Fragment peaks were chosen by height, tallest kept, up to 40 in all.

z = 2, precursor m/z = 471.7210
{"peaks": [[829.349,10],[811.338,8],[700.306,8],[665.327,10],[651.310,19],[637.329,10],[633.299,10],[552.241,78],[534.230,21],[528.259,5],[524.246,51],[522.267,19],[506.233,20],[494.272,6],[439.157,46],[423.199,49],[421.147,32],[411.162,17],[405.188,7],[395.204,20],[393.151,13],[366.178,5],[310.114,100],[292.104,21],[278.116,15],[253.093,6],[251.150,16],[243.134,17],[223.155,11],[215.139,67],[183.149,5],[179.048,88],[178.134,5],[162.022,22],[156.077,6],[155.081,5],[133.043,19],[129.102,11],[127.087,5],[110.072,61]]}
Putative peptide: IEGDHIVC(cam)
Chance of being right: 99%
Could also be: none
Modifications: carbamidomethylation on C8
Formula: C39H63N11O14S
Precursor mass error: -0.2 ppm
Cleavages seen: 6 of 7
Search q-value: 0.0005
Fragment matches: imm(H) at 110.072, imm(C(cam)) at 133.043, y1 at 179.048, a2 at 215.139, internal HI-CO at 223.155, b2 at 243.134, internal HI at 251.150, internal DH at 253.093, y2 at 278.116, internal GDH at 310.114, internal DHI at 366.178, internal GDHI at 423.199, internal EGDH at 439.157, a5 at 524.246, y4 at 528.259, b5-H2O at 534.230, b5 at 552.241, a6 at 637.329, b6 at 665.327, y6 at 700.306, y7-H2O at 811.338, y7 at 829.349

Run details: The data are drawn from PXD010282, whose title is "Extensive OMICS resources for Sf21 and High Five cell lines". The study covers Spodoptera frugiperda and Trichoplusia ni. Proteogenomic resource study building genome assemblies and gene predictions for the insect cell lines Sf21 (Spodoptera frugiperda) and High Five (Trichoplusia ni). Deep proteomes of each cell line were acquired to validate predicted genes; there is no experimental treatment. Sample conditions: strain: Sf21; material: cells; extract: tryptic peptides, high pH reversed-phase prefractionated; method: MaxQuant Andromeda peak list, HCD FTMS. Digestion: trypsin. Charge deconvolution was applied to those fragments whose charge was readable.